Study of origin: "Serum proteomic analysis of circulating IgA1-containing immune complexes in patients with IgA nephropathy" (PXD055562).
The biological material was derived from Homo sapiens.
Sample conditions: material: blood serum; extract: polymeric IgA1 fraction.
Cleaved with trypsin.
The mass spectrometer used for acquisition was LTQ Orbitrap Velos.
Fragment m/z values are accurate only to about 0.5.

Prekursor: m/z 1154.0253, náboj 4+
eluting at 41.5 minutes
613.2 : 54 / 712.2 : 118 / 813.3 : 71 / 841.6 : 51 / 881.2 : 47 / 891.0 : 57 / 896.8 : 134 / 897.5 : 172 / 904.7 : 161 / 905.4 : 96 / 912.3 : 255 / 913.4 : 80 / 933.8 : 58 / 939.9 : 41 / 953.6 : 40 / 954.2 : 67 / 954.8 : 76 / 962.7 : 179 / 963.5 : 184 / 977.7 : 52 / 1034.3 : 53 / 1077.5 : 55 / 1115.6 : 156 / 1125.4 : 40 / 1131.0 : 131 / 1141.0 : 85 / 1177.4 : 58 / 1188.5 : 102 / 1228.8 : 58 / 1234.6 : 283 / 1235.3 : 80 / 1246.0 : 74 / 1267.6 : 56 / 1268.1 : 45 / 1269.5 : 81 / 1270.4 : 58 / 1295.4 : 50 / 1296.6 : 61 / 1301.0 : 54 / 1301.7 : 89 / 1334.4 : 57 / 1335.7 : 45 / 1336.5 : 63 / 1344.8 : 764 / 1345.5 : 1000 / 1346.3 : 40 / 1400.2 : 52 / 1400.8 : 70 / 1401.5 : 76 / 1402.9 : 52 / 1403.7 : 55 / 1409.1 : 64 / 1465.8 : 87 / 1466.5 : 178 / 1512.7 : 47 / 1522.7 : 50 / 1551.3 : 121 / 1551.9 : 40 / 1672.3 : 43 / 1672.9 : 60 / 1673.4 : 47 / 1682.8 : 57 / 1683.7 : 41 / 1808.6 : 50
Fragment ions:
- y8, 962.7
- y9 +D, 1077.5
- y12 +GDS, 1336.5
- y13 +E, 1465.8
Match: LAFKRIGDLQAAIEDEMESDENEDLINSEGDSDVDSELEDR at M+1
How sure: long shot, 25%
Other contenders: VM(ox)SVCLRVELYGCLWRDCSM(ox)GVWASWQMVWWGWMTLGR - long shot, 10%; VM(ox)SVCLRVELYGCLWRDCSMGVWASWQMVWWGWM(ox)TLGR - long shot, 5%
Precursor neutral mass: 4612.072 Da (M+1 peak)